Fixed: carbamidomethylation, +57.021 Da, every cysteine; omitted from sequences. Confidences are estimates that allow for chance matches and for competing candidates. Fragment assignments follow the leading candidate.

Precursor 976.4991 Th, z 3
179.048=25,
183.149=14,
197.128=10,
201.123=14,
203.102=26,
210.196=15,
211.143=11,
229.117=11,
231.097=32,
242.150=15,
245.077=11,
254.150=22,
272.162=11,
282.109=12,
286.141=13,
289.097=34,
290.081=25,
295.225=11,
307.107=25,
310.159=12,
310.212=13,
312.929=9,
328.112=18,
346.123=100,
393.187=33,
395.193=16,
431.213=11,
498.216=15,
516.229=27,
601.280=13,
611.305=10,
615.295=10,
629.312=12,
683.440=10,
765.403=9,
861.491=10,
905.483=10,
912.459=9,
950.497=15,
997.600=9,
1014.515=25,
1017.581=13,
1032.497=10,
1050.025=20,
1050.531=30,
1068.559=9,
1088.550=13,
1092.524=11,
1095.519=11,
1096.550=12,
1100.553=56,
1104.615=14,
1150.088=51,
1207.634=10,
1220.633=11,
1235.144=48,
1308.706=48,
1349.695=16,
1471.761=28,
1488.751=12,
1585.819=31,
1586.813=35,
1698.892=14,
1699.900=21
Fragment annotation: 346.123 = b3+ | 1100.553 = y21++ | 1150.088 = y22++ | 1235.144 = y24++ | 1308.706 = y13+ | 1586.813 = y15+ M+1 | 231.097 = b2+ | 1585.819 = y15+ | 1050.531 = y20++ M+1 | 1471.761 = y14+ | 516.229 = b5+ | 203.102 = a2+ | 1014.515 = y19++ | 254.150 = VTA-H2O internal | 1699.900 = y16+ M+1 | 1050.025 = y20++ | 328.112 = b3-H2O+ | 498.216 = b5-H2O+ | 1698.892 = y16+ | 201.123 = VT internal | 1104.615 = y11+ | 1017.581 = y10+ | 286.141 = DIG internal | 629.312 = b6+ | 272.162 = VTA internal | 245.077 = ED internal | 229.117 = DI internal | 611.305 = b6-H2O+ | 861.491 = y8+
Call: TEDIGIVTAEEALNYGFSGVMLRGSGIK
Estimated probability: 99%
Modified residues: none; Calculated mass: 2926.4746 Da; Mass error: +0.3 ppm; Bonds covered: 15 of 27; Residues whose order the peaks leave open: T1-E2, E10-A12, G16-F17, G19-V20, M21-K28

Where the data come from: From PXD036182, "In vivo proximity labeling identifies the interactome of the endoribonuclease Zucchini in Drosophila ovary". The sample comes from Drosophila melanogaster. Ovaries lysed in SDS, acetone precipitated, urea denatured, reduced, alkylated, trypsin digested; biotinylated peptides enriched on streptavidin beads and eluted with acetonitrile/TFA; label-free LC-MS/MS on Orbitrap Eclipse. Experimental condition: material: ovary; extract: streptavidin-enriched biotinylated peptides. Digestion enzyme: trypsin. Run on Orbitrap Eclipse, fragmented with HCD.